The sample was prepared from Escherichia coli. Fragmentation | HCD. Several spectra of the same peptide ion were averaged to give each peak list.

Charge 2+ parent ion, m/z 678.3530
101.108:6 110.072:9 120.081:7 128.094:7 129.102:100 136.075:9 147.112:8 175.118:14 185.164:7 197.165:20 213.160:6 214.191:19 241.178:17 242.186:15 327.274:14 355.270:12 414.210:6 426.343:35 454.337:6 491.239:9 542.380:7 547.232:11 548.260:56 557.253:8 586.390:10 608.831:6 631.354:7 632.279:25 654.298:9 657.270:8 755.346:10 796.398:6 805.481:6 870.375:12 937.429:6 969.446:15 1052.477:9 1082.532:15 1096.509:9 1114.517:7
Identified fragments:
- 175.118: y1
- 491.239: y5
- 654.298: y6
- 755.346: y7
- 870.375: y8
- 1114.517: y10
- 242.186: b2
- 355.270: b3
- 1096.509: y10-18
- 101.108: a1
- 214.191: a2
- 327.274: a3
- 136.075: immonium Y
Candidate: KIIV[Dioxidation]DTYGGMAR (confident, 99%)
Chemical formula: C58H98N16O19S
Theoretical neutral mass: 1354.6915 Da
Backbone bonds with an ion: 7 of 11
Protein match: S-adenosylmethionine synthase (metK, P0A817)
Location: 246-257